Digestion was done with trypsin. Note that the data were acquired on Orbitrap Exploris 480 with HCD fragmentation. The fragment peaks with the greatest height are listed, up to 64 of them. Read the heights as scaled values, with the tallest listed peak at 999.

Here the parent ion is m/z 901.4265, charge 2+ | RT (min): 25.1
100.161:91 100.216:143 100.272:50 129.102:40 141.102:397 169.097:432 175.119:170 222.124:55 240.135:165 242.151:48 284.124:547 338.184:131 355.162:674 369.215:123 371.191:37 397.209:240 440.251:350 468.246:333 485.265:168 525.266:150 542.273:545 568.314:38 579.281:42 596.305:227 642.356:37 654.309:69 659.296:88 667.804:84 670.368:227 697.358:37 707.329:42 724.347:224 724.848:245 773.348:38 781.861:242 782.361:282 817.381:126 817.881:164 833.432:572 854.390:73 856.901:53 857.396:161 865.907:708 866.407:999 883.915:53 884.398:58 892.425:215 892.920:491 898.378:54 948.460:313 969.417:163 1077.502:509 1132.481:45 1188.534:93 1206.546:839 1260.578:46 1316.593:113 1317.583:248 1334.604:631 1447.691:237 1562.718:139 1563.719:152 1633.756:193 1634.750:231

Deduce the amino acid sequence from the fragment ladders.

Precursor at m/z 901.4265 and 2+, hence neutral mass 1800.838 Da.

y series (read from the C-terminus; start 19.018, water plus a proton):
y1 175.119: +156.101 = R
y2 338.184: +163.065 = Y
y4 542.273: +204.089 = a gap (could be F + G, in either order)
y5 670.368: +128.095 = K
y6 833.432: +163.064 = Y
y7 948.460: +115.028 = D
y8 1077.502: +129.042 = E
y9 1206.546: +129.044 = E
y10 1334.604: +128.058 = Q
y11 1447.691: +113.087 = L/I
y12 1562.718: +115.027 = D
y13 1633.756: +71.038 = A
From the end of the y ladder to the whole peptide (MH+): 168.09 = a gap (could be A + P, in either order)

The b ions, taken from the N-terminus, build up from a proton (1.007):
b2 169.097: +168.090 = a gap (could be A + P, in either order)
b3 240.135: +71.038 = A
b4 355.162: +115.027 = D
b5 468.246: +113.084 = L/I
b6 596.305: +128.059 = Q
b8 854.390: +258.085 = possibly E + E
b9 969.417: +115.027 = D
b10 1132.481: +163.064 = Y
b11 1260.578: +128.097 = K

Combined: [168.090]ADLQEEDYK[204.089]YR. These steps give only the mass of each gap. Leu and Ile weigh the same, so both are written L.

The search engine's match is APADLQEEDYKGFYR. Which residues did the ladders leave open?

168.090: AP, 168.090 by calculation
204.089: GF, 204.090 by calculation
The whole peptide comes to 1800.832 Da, against 1800.838 measured.

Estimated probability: 99%
Fragment assignments: y14++ M+1 866.41, y9 1206.55, y14++ 865.91, b4 355.16, y10 1334.60, y6 833.43, int(PAD) 284.12, y4 542.27, y8 1077.50, precursor-NH3++ 892.92, b2 169.10, a2 141.10, a5 440.25, b5 468.25, y7 948.46, y12++ M+1 782.36, y11++ M+1 724.85, y12++ 781.86, int(PADL) 397.21, y11 1447.69, y13 M+1 1634.75, y5 670.37, b6 596.31, y11++ 724.35, precursor-H2O++ 892.43, y13 1633.76, y1 175.12, b3 240.14, y13++ M+1 817.88, b9 969.42, y14-NH3++ 857.40, y12 M+1 1563.72, int(PADLQ) 525.27, y12 1562.72, y2 338.18, y13++ 817.38, y10-H2O 1316.59, y9-H2O 1188.53, y10++ 667.80, b8 854.39, int(PADLQE) 654.31, b3-H2O 222.12, y14-H2O++ 856.90, int(LQ) 242.15, b11 1260.58, b10 1132.48, b6-NH3 579.28, y12-NH3++ 773.35, a6 568.31, int(LQE) 371.19